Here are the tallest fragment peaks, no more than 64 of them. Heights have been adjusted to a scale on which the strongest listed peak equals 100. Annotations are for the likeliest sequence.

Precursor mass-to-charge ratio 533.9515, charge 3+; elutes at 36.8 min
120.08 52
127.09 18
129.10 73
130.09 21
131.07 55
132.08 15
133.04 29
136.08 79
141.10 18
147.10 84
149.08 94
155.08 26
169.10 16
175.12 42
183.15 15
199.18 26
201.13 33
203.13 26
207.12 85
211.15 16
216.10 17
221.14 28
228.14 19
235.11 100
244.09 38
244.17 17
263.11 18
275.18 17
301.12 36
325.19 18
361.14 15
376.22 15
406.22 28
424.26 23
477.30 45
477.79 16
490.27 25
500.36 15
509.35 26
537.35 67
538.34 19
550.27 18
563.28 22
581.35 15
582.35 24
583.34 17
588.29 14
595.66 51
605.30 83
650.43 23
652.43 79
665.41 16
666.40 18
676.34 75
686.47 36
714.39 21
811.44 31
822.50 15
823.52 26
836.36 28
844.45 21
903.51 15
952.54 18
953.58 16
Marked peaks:
mz,ion
275.18,y3
376.22,y4
490.27,y5
605.30,y6
676.34,y7
836.36,y8
211.15,b2
537.35,b6
650.43,b7
129.10,y1-H2O
130.09,y1-NH3
201.13,y2-NH3
183.15,a2
509.35,a6
133.04,imm(C(cam))
Interpretation: LPVGAVINC[Carbamidomethyl]ADNTGAK
Probability: 90%
Modifications: carbamidomethylation on C9
Molecular formula: C67H114N20O23S
Explained intensity: 26%
From protein: Large ribosomal subunit protein uL14 (RPL23, P62829)
Observed mass: 1598.833 Da

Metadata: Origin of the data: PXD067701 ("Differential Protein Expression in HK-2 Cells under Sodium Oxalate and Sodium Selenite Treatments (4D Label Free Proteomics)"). The sample was sourced from Homo sapiens. Conditions of this sample: strain: HK-2; material: cells; treatment: sodium oxalate. The digestion used trypsin. For these measurements the instrument was Q Exactive and fragmentation was done by HCD.